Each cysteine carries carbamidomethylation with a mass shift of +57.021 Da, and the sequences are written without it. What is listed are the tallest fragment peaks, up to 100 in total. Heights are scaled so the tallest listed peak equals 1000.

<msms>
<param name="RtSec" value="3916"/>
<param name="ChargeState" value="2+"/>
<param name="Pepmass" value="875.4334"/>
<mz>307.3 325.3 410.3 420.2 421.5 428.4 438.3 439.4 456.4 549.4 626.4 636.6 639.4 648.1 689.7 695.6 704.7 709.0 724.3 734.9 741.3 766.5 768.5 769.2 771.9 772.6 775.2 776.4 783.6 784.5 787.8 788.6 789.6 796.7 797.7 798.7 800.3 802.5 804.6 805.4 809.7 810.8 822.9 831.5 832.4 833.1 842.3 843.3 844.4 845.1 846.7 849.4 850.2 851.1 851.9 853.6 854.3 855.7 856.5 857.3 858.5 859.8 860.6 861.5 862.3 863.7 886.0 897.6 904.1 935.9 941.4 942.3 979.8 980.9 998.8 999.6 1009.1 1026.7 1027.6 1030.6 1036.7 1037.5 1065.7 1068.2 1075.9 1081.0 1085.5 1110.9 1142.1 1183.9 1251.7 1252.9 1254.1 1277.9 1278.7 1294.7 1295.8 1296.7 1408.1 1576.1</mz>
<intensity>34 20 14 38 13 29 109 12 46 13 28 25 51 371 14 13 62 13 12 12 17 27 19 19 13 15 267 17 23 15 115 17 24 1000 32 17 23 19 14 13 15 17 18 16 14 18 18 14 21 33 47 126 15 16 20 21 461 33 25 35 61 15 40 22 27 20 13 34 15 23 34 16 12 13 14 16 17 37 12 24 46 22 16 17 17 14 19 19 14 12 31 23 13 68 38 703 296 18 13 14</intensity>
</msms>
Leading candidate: SAPSIPK(carb)ENFSCLTR (0.75)
Neutral mass: 1748.852 Da
Peak identities: 796.7 is y13^2; 1294.7 is y10; 648.1 is y10^2; 1295.8 is y10 13C; 787.8 is y13-H2O^2; 438.3 is b5-H2O; 704.7 is y11^2; 456.4 is b5; 1026.7 is y8; 897.6 is y7; 428.4 is a5; 766.5 is y6-NH3; 636.6 is y5; 783.6 is y6; 853.6 is b8; 1027.6 is y8 13C; 439.4 is b5-H2O 13C

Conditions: Material from Mus musculus was analysed. Experimental condition: strain: C57BL/6J; material: soleus muscle; treatment: hypergravity. Cleaved with trypsin. Acquisition was done on LTQ Orbitrap Elite. Fragment tolerance: 0.5 m/z.